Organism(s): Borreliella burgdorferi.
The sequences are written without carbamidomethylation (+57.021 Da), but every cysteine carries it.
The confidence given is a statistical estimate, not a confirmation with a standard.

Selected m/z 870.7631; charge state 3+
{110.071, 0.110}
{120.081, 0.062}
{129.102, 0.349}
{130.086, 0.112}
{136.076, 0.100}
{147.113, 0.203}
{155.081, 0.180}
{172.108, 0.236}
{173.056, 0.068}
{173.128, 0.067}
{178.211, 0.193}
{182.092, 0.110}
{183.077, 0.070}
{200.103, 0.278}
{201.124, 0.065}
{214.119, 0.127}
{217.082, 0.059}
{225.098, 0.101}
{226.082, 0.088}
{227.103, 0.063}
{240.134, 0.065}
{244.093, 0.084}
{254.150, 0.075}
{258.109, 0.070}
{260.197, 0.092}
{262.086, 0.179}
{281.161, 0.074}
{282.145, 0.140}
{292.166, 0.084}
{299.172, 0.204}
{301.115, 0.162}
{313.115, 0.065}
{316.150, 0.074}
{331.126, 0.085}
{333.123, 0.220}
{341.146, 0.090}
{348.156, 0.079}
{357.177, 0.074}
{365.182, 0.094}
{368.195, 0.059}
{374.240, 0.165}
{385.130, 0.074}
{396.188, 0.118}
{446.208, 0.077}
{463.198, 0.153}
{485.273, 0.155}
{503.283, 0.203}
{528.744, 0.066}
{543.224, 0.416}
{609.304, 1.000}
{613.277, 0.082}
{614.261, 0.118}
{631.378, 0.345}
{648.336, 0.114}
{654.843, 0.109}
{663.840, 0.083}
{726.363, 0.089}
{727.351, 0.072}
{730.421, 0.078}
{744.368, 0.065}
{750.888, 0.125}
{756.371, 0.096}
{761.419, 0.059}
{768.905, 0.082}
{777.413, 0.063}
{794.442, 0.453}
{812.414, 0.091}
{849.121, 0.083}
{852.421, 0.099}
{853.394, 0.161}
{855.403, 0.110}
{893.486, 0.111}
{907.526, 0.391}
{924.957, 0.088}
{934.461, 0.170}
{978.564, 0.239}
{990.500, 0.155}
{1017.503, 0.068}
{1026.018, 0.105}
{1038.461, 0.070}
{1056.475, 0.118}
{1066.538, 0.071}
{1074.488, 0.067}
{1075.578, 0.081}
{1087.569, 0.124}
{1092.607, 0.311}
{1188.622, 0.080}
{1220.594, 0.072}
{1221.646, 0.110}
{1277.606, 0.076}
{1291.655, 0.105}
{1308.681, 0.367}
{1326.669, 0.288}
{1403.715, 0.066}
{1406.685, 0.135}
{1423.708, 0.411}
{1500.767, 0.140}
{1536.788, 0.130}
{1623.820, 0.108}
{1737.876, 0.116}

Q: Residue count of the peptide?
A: Residue count: 23.

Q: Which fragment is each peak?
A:
147.113 → y1 +K
260.197 → y2 +I
374.240 → y3 +N
503.283 → y4 +E
631.378 → y5 +K
794.442 → y6 +Y
907.526 → y7 +L
978.564 → y8 +A
1092.607 → y9 +N
1221.646 → y10 +E
1308.681 → y11 +S
654.843 → y11++
1423.708 → y12 +D
1536.788 → y13 +L
768.905 → y13++
1623.820 → y14 +S
812.414 → y14++
1737.876 → y15 +N
990.500 → y17++ +LE
1026.018 → y18++ +A
200.103 → b2 +QA
299.172 → b3 +V
744.368 → b7
1074.488 → b10 +ENS
129.102 → y1-H2O
130.086 → y1-NH3
485.273 → y4-H2O
777.413 → y6-NH3
1075.578 → y9-NH3
1291.655 → y11-NH3
1406.685 → y12-NH3
924.957 → y16-H2O++
1017.503 → y18-NH3++
182.092 → b2-H2O
183.077 → b2-NH3
281.161 → b3-H2O
282.145 → b3-NH3
396.188 → b4-NH3
543.224 → b5-NH3
613.277 → b6-H2O
614.261 → b6-NH3
726.363 → b7-H2O
727.351 → b7-NH3
855.403 → b8-H2O
1056.475 → b10-H2O
172.108 → a2
173.128 → internal SL-CO
201.124 → internal SL
214.119 → internal VN
217.082 → internal SE
226.082 → internal EN-H2O
244.093 → internal EN
262.086 → internal NM[Oxidation]
292.166 → internal YK
313.115 → internal ENS-H2O
316.150 → internal SLD
331.126 → internal ENS
333.123 → internal NM[Oxidation]A
357.177 → internal LEN
446.208 → internal NM[Oxidation]AL
136.076 → imm Y

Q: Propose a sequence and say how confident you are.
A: QAVNM[Oxidation]ALENSLDSENALYKENIK - 0.99

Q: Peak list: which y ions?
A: y1, y2, y3, y4, y5, y6, y7, y8, y9, y10, y11, y12, y13, y14, y15, y17 and y18.

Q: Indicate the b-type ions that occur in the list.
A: b2, b3, b7 and b10.

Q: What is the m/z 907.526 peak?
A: That's y7 at m/z 907.526, in other words the last 7 residues (LYKENIK), charge 1+.